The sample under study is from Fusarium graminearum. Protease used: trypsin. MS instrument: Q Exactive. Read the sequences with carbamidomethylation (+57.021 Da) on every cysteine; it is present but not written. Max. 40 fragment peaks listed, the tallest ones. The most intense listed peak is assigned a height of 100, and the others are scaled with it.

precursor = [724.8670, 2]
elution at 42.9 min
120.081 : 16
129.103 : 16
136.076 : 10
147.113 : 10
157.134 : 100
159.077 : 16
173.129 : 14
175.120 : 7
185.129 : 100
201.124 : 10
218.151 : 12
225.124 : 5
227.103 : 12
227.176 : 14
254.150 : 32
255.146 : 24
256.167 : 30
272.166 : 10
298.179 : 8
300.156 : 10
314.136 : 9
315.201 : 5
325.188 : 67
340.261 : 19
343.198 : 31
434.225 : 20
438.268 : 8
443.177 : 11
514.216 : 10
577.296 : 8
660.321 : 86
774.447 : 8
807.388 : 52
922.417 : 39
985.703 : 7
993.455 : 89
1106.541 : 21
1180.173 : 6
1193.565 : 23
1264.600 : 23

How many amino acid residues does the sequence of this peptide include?
It contains 14 residues.

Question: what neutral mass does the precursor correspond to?
1447.719 Da; that is (m/z − 1.00728) times 2.

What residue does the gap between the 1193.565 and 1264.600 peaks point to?
The two peaks differ by 71.035; this matches alanine (A), residue mass 71.037.

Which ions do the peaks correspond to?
[(147.113, "y1 +K"), (218.151, "y2 +A"), (434.225, "y4 +SE"), (660.321, "y6 +PE"), (807.388, "y7 +F"), (922.417, "y8 +D"), (993.455, "y9 +A"), (1106.541, "y10 +I"), (1193.565, "y11 +S"), (1264.600, "y12 +A"), (185.129, "b2 +AI"), (256.167, "b3 +A"), (343.198, "b4 +S"), (129.103, "y1-H2O"), (201.124, "y2-NH3"), (325.188, "b4-H2O"), (438.268, "b5-H2O"), (157.134, "a2"), (315.201, "a4"), (159.077, "int. AS"), (227.103, "int. PE"), (300.156, "int. IAD"), (314.136, "int. PES"), (443.177, "int. PESE"), (514.216, "int. PESEA"), (120.081, "imm. F")]

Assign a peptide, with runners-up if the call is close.
#1 AIASIADFPESEAK - high

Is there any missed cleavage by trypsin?
Missed cleavages: none.

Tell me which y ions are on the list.
y1, y2, y4, y6, y7, y8, y9, y10, y11 and y12.

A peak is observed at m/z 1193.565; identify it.
The ion y11 gives the peak at m/z 1193.565; it corresponds to the last 11 residues (SIADFPESEAK), charge 1+.

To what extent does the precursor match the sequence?
The expected m/z is 724.8670, making the error 0.0 ppm.